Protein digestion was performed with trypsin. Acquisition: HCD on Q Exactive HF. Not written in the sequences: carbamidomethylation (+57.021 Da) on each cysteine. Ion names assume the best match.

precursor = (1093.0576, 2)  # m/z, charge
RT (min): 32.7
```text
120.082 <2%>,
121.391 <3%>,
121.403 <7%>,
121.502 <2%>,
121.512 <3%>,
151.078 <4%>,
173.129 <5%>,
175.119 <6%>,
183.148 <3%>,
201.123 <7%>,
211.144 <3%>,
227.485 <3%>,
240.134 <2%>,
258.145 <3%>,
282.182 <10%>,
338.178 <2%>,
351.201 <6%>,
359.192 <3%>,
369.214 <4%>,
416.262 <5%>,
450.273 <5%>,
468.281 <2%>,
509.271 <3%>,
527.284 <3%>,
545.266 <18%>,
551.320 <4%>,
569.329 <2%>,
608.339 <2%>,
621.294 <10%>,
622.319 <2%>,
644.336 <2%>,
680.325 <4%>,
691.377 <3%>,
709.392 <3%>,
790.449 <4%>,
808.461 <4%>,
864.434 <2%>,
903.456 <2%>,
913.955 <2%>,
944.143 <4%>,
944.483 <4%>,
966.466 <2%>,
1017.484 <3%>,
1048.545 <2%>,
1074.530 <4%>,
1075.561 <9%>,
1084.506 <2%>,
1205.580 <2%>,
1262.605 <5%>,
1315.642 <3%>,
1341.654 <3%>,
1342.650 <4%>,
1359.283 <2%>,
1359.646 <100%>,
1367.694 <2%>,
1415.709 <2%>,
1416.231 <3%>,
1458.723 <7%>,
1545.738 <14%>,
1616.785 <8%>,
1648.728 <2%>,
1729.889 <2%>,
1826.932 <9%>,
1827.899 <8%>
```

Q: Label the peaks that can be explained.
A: y1 175.119 | y5 545.266 | y6 644.336 | y9 903.456 | y10 1017.484 | y12 1205.580 | y13 1262.605 | y14 1359.646 | y14^2+ 680.325 | y15 1458.723 | y16 1545.738 | y17 1616.785 | y18 1729.889 | y19 1826.932 | y19^2+ 913.955 | b2 201.123 | b3 258.145 | b4 359.192 | b6 569.329 | y14-H2O 1341.654 | y14-NH3 1342.650 | b3-H2O 240.134 | b6-H2O 551.320 | b8-H2O 709.392 | b9-H2O 808.461 | a2 173.129 | int. PL-CO 183.148 | int. PL 211.144 | int. PLA 282.182 | int. GTPL 369.214 | int. PLASV 468.281

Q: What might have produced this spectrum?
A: TVGTPLASVPGSTNTGTVPGSER, 99%

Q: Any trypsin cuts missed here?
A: Zero.

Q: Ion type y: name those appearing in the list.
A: y1, y5, y6, y9, y10, y12, y13, y14, y15, y16, y17, y18 and y19.